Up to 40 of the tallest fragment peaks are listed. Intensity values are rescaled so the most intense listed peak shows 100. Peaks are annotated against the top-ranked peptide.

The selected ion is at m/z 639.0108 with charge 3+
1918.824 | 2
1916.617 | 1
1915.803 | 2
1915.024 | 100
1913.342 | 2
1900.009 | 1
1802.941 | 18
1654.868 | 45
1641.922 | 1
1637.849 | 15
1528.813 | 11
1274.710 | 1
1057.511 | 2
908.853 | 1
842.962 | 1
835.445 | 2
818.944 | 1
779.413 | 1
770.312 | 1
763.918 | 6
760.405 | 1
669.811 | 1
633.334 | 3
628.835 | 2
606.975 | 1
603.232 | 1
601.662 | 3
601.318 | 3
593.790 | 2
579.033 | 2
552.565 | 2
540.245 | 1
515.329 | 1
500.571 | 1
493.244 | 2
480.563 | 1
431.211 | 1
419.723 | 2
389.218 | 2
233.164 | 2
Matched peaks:
1915.024	precursor
1654.868	y13
1637.849	y13-NH3
763.918	y12++
601.318	y14+++
633.334	precursor-NH3+++
628.835	y9++
593.790	b10++
1057.511	b9
389.218	b3
233.164	a2
515.329	y4
818.944	y13-H2O++
Possible peptides:
* IFQGNVHNFEK[hydroxyisobutyryl]NLLR	uncertain
Observed mass: 1914.011 Da

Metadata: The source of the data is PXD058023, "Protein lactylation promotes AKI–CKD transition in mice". Derived from Mus musculus. Recorded for this sample: material: kidney. Enzymatic digestion was performed using trypsin. For these measurements the instrument was timsTOF Pro. These are deconvoluted peaks, so an ion of higher charge, the precursor included, can appear at its 1+ m/z.